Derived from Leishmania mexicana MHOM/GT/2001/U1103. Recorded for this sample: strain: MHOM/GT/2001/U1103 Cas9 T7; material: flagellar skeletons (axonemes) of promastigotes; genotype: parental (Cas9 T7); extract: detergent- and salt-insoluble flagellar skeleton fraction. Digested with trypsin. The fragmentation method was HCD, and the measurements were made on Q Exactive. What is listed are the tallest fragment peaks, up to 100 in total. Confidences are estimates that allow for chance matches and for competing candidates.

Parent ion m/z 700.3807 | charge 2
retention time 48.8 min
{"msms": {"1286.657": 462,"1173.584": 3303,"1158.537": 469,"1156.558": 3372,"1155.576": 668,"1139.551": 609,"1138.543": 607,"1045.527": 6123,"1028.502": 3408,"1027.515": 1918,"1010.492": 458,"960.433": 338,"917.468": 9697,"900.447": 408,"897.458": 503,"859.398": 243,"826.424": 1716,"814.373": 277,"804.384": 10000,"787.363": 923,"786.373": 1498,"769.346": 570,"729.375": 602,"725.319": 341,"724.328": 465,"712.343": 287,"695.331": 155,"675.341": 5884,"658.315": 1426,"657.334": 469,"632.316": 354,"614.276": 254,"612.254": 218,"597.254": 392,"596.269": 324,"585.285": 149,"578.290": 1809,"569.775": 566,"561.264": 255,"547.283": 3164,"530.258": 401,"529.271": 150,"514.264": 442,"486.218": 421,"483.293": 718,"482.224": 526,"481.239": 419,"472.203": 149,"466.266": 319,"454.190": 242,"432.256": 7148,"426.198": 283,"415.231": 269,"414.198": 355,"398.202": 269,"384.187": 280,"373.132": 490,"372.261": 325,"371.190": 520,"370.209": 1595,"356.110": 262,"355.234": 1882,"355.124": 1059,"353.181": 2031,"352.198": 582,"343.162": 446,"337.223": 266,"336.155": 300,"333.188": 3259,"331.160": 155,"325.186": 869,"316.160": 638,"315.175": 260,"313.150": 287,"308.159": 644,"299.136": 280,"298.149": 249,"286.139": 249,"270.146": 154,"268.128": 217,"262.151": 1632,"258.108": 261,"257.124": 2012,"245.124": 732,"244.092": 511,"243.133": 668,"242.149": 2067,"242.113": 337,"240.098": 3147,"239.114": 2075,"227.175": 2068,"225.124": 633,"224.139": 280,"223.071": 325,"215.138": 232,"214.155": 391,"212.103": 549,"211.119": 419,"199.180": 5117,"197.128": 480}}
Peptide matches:
1. LLQQLEQDVASR | 99%
PTMs: none
Chemical formula: C59H102N18O21
Theoretical neutral mass: 1398.7467 Da
Error: +0.1 ppm
Intensity explained: 82%
Cleavages seen: 10 of 11
Source protein: Uncharacterized protein (LMXM_22_1280, E9AVW0)
Taxon: Leishmania mexicana
Measured neutral mass: 1398.747 Da
Assignments: 199.180 [a2], 214.155 [int(LQ-CO)], 215.138 [int(LE-CO)], 225.124 [int(LE-H2O)], 227.175 [b2], 240.098 [int(EQ-H2O)], 242.149 [int(LQ)], 243.133 [int(LE)], 244.092 [int(QD)], 245.124 [y2-NH3], 257.124 [int(QQ)], 258.108 [int(EQ)], 262.151 [y2], 286.139 [int(DVA)], 315.175 [y3-H2O], 316.160 [y3-NH3], 333.188 [y3], 337.223 [b3-H2O], 343.162 [int(QDV)], 353.181 [int(QLE-H2O)], 355.124 [int(EQD-H2O)], 355.234 [b3], 370.209 [int(LQQ)], 371.190 [int(QLE)], 373.132 [int(EQD)], 414.198 [int(QDVA)], 415.231 [y4-NH3], 432.256 [y4], 466.266 [b4-NH3], 472.203 [int(EQDV)], 483.293 [b4], 486.218 [int(LEQD)], 514.264 [y9-H2O^2], 529.271 [y5-H2O], 530.258 [y5-NH3], 547.283 [y5], 578.290 [y10-H2O^2], 657.334 [y6-H2O], 658.315 [y6-NH3], 675.341 [y6], 786.373 [y7-H2O], 787.363 [y7-NH3], 804.384 [y7], 900.447 [y8-NH3], 917.468 [y8], 1027.515 [y9-H2O], 1028.502 [y9-NH3], 1045.527 [y9], 1155.576 [y10-H2O], 1156.558 [y10-NH3], 1173.584 [y10], 1286.657 [y11]
Probably co-isolated: STAAALPSTGAFQAPPPQTMR, 3+, precursor 700.69. Ions: 331.160 [b4], 632.316 [y5], 729.375 [y6], 826.424 [y7], 897.458 [y8]